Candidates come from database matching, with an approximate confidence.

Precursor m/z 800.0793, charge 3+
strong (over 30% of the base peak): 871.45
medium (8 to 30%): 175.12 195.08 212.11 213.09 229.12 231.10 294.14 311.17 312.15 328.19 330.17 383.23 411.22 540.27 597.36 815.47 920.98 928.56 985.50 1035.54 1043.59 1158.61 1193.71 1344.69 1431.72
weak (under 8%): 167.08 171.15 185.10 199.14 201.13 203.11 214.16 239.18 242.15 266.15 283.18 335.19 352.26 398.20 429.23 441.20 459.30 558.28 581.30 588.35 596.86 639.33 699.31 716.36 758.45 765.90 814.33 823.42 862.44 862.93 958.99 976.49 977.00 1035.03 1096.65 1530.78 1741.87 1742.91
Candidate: ETVVEVPNVSWDDIGGLEGVKR (confident)
Molecular formula: C105H168N28O36
Calculated mass: 2397.2176 Da
Precursor error: -0.6 ppm
Intensity explained: 70%
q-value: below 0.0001
Source protein: vesicle-fusing ATPase (NEMVEDRAFT_v1g190325, A7SJ61)
Protein positions: 461-482
Taxon: Nematostella vectensis
Neutral mass: 2397.216 Da
Fragment ions: [(871.45, "y16(2+)"), (312.15, "b3-H2O"), (213.09, "b2-H2O"), (815.47, "y8"), (1431.72, "y13"), (411.22, "b4-H2O"), (311.17, "VPN internal"), (920.98, "y17(2+)"), (928.56, "y9"), (330.17, "b3"), (1035.54, "y19(2+)+i"), (328.19, "VVE internal"), (1158.61, "y11"), (540.27, "b5-H2O"), (985.50, "y18(2+)"), (1344.69, "y12"), (1043.59, "y10"), (175.12, "y1"), (231.10, "b2"), (459.30, "y4"), (862.93, "y16-NH3(2+)"), (1035.03, "y19(2+)"), (977.00, "y18-NH3(2+)"), (199.14, "VV internal"), (429.23, "b4"), (765.90, "y14(2+)"), (558.28, "b5"), (398.20, "PNVS internal"), (1741.87, "y16"), (758.45, "y7"), (976.49, "y18-H2O(2+)"), (1530.78, "y14"), (699.31, "PNVSWD internal"), (716.36, "y13(2+)"), (203.11, "a2"), (588.35, "y5"), (862.44, "y16-H2O(2+)"), (639.33, "b6-H2O")]

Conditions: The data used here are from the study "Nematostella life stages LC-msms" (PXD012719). Material from Nematostella vectensis was analysed. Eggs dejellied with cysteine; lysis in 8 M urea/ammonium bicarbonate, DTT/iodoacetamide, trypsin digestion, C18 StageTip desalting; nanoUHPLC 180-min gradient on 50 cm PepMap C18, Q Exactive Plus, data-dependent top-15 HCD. Digestion was done with trypsin. For these spectra the fragmentation method was HCD.